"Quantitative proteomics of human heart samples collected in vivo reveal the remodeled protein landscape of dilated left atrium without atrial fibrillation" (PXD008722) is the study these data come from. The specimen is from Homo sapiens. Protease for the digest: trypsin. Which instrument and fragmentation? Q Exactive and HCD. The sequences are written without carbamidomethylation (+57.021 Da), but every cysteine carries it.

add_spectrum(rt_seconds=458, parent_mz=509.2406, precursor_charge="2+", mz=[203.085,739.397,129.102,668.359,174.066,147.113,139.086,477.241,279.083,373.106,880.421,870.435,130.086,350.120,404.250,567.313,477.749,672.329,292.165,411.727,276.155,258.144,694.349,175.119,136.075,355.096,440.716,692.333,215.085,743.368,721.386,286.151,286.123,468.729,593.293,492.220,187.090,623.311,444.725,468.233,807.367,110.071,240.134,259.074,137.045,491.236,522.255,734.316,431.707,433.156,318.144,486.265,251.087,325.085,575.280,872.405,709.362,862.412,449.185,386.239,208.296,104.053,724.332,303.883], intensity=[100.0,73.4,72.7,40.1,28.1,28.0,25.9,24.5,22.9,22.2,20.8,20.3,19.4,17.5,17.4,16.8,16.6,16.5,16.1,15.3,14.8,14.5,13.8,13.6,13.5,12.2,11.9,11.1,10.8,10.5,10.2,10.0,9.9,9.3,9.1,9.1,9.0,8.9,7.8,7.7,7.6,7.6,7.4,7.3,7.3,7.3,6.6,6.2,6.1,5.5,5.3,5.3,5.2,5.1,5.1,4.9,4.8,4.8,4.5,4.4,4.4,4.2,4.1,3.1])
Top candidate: M[Oxidation]MATYKEK
Confidence: fairly high
Elemental formula: C43H72N10O14S2; Theoretical neutral mass: 1016.4671 Da; Precursor mass error: -0.4 ppm; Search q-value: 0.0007; From protein: Succinate dehydrogenase [ubiquinone] iron-sulfur subunit, mitochondrial (SDHB, P21912); Protein positions: 269-276; Species: Homo sapiens; Neutral mass: 1016.467 Da; Order taken from the database: none
Assigned peaks: y1 = 147.113; y2 = 276.155; y3 = 404.250; y4 = 567.313; y5 = 668.359; y6 = 739.397; y7 = 870.435; b2 = 279.083; b3 = 350.120; y1-H2O = 129.102; y1-NH3 = 130.086; y2-H2O = 258.144; y3-H2O = 386.239; y6-H2O = 721.386; b2-CH4SO = 215.085; b3-CH4SO = 286.123; b4-H2O = 433.156; b7-CH4SO = 807.367; a2 = 251.087; precursor-CH4SO^2+ = 477.241; int(TYKE) = 522.255; immonium M = 104.053; immonium Y = 136.075